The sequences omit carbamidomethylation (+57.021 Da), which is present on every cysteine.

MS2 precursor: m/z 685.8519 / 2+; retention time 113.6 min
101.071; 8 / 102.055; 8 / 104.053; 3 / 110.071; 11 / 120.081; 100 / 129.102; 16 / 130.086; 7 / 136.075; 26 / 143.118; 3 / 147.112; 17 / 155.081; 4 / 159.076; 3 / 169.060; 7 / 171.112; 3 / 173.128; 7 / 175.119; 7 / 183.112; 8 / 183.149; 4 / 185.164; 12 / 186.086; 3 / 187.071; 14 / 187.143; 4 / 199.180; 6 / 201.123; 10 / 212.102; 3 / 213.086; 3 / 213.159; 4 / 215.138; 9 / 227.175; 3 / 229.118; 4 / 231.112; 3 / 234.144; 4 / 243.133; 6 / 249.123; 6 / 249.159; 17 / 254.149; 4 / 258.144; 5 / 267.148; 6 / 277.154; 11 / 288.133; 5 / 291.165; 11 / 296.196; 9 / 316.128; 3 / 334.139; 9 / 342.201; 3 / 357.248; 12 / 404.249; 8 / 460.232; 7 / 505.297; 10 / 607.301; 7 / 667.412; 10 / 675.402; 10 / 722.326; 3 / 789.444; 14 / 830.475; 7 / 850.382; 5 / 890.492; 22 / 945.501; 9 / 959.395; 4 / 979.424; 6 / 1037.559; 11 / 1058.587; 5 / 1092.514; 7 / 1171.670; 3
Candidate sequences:
  EGFFTNGLTLGSK	0.99
Modifications: none | Theoretical neutral mass: 1369.6878 Da | Matched intensity: 53% | Source protein: Profilin (pfn2, A0A671Z4F9) | Position in protein: 56-68 | Neutral mass: 1369.689 Da
Peaks accounted for:
a_1	102.055
imm F	120.081
y_1-H2O	129.102
y_1-NH3	130.086
GL-CO internal	143.118
y_1	147.112
a_2	159.076
b_2-H2O	169.060
GL internal	171.112
b_2	187.071
LT-CO internal	187.143
LT internal	215.138
FT-H2O internal	231.112
y_2	234.144
FT internal	249.123
LGS internal	258.144
y_3	291.165
b_3-H2O	316.128
b_3	334.139
y_4	404.249
y_5	505.297
y_7	675.402
y_8	789.444
y_9	890.492
y_10	1037.559

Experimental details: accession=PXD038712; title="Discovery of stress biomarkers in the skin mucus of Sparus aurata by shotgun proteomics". Material from Sparus aurata was analysed. The sample: material: skin mucus; treatment: hypoxia. Proteolysis was carried out with trypsin. The mass spectrometer used for acquisition was Q Exactive.